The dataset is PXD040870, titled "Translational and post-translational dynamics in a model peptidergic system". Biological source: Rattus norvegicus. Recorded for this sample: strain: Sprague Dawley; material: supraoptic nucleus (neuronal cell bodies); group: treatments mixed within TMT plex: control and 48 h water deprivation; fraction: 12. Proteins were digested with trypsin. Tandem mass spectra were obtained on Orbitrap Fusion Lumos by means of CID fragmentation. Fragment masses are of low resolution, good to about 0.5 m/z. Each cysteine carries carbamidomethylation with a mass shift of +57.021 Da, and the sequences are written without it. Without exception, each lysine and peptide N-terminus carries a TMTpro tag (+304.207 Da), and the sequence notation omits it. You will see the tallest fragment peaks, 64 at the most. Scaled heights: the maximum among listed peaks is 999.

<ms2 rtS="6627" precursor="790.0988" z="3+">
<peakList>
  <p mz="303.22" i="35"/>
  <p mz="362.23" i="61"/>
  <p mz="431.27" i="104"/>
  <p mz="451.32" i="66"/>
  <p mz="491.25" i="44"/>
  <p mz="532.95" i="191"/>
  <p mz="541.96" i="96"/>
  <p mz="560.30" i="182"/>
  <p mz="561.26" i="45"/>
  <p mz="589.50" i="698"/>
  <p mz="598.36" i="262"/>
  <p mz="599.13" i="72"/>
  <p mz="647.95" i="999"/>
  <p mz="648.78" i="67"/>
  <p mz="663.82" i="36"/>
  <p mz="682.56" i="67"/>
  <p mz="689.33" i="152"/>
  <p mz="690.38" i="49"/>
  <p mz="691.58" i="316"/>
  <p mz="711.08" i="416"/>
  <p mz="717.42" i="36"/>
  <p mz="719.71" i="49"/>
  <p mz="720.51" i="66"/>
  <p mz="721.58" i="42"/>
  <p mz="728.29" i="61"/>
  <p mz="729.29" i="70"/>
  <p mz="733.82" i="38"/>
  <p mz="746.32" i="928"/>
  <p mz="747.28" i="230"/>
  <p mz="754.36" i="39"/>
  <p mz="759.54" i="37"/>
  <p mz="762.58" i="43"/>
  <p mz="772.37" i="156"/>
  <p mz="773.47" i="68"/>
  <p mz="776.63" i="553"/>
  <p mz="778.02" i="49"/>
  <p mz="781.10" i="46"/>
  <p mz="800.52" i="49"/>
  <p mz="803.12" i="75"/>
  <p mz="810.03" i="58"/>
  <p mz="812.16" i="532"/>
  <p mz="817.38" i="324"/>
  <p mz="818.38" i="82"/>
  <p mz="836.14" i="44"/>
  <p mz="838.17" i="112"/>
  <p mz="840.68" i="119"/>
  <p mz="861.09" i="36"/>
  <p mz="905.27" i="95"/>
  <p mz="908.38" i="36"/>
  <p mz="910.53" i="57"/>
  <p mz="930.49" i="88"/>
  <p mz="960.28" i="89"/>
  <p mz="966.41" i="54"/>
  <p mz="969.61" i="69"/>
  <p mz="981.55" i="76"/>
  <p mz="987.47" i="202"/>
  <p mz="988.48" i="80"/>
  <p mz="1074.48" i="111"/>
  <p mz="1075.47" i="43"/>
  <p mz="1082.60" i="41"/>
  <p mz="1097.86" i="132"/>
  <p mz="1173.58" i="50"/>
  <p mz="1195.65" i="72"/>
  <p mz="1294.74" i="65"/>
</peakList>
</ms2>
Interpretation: GPPPSGIATLVSGIAGEEQQR (very strong)
Modifications: only the fixed ones
Theoretical neutral mass: 2367.2719 Da
Mass error: +1.1 ppm
Backbone bonds with an ion: 15 of 20
Stretches of unproven order: P2-I7
Annotated peaks: 303.22 y2 | 431.27 y3 | 560.30 y4 | 689.33 y5 | 746.32 y6 | 817.38 y7 | 930.49 y8 | 987.47 y9 | 1074.48 y10 | 1173.58 y11 | 362.23 b1 | 910.53 b7 | 981.55 b8 | 1082.60 b9 | 541.96 b9^2+ | 1195.65 b10 | 598.36 b10^2+ | 1294.74 b11 | 647.95 b11^2+ | 691.58 b12^2+ | 776.63 b14^2+ | 812.16 b15^2+ | 840.68 b16^2+ | 905.27 b17^2+ | 1097.86 b20^2+ | 728.29 y6-18 | 729.29 y6-17 | 589.50 b10-18^2+ | 711.08 b13-18^2+ | 803.12 b15-18^2+ | 561.26 y4 13C | 690.38 y5 13C | 747.28 y6 13C | 818.38 y7 13C | 988.48 y9 13C | 1075.47 y10 13C